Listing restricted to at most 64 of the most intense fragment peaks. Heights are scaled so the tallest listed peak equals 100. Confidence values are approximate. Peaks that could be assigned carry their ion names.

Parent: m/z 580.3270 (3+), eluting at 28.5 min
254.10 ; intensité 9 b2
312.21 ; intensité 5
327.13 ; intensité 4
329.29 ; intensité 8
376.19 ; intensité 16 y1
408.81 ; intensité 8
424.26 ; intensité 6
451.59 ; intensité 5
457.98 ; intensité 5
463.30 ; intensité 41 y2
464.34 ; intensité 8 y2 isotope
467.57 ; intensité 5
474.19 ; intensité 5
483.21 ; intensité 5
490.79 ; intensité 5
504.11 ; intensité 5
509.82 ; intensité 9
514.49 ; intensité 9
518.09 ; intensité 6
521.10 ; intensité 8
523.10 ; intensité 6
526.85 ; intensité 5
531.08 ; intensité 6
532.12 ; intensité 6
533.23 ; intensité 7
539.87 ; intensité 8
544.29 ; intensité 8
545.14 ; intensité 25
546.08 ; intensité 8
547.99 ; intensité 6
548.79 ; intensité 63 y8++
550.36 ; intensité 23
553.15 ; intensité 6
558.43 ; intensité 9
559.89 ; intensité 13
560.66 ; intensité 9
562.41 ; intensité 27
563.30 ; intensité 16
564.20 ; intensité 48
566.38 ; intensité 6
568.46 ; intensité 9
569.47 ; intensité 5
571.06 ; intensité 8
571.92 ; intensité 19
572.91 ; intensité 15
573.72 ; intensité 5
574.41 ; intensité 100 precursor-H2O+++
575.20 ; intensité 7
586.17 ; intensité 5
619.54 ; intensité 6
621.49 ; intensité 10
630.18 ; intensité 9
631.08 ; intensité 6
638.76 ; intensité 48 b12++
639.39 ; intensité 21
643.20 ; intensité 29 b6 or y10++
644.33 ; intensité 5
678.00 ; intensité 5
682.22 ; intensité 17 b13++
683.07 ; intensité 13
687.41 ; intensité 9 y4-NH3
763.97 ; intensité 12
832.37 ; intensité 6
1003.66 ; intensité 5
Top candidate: RPSNSTPPPTQLSK[+229.1629]
Conf.: 99%
Other candidates: none
Elemental formula: C72[13C]4H128N21[15N]O24 | Mass error: +0.9 ppm | Matched intensity: 40% | Bond coverage: 4 of 13 | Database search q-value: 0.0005 | From protein: Serine/threonine-protein phosphatase 2A 56 kDa regulatory subunit delta isoform (PPP2R5D, Q14738) | Precursor neutral mass: 1737.959 Da | Stretches of unproven order: R1-P2, S3-T6, P7-L12

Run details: The sample originates from Homo sapiens. Recorded for this sample: strain: SH-SY5Y; material: cell lysate; extract: streptavidin enrichment of probe-labelled proteins. For digestion, trypsin was used. Setup: Orbitrap Fusion Lumos, CID. Fragment masses are of low resolution, good to about 0.5 m/z.